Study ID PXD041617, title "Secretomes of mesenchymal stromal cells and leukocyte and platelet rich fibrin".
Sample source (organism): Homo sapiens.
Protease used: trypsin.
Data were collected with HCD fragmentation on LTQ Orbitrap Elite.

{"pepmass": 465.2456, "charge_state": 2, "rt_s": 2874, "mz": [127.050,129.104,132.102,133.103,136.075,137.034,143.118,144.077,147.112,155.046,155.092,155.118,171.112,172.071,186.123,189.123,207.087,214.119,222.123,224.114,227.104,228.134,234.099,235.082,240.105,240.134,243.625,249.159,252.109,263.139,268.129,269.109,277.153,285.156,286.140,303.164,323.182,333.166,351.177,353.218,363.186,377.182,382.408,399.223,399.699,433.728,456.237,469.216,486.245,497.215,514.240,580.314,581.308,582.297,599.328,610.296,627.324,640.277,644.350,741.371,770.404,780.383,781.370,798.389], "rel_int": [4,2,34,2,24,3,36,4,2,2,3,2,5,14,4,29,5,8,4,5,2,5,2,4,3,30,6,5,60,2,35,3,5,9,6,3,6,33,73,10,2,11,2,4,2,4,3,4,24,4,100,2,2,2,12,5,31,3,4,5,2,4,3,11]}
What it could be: {"HNVYINGI": 0.99}
Mods: none; Theoretical neutral mass: 928.4767 Da; Precursor error: -0.0 ppm; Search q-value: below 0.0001; From protein: Alpha-2-macroglobulin (A2M, P01023); Residues: 646-653; Protein's organism: Homo sapiens; Specificity: one end was not made by the enzyme; Order not shown by the fragments: H1-N2
Assignments:
| m/z | ion |
|---|---|
| 132.102 | y1 |
| 133.103 | y1 M+1 |
| 136.075 | imm Y |
| 144.077 | NG-CO internal |
| 171.112 | y2-H2O |
| 172.071 | NG internal |
| 186.123 | NV-CO internal |
| 189.123 | y2 |
| 214.119 | NV internal |
| 224.114 | a2 |
| 228.134 | IN internal |
| 234.099 | b2-H2O |
| 235.082 | b2-NH3 |
| 249.159 | YI-CO internal |
| 252.109 | b2 |
| 263.139 | VY internal |
| 277.153 | YI internal |
| 285.156 | y3-H2O |
| 286.140 | y3-NH3 |
| 303.164 | y3 |
| 323.182 | a3 |
| 333.166 | b3-H2O |
| 351.177 | b3 |
| 377.182 | NVY internal |
| 399.223 | y4-NH3 |
| 399.699 | b7^2 |
| 456.237 | parent-H2O^2 |
| 486.245 | a4 |
| 497.215 | b4-NH3 |
| 514.240 | b4 |
| 599.328 | a5 |
| 610.296 | b5-NH3 |
| 627.324 | b5 |
| 741.371 | b6 |
| 780.383 | b7-H2O |
| 798.389 | b7 |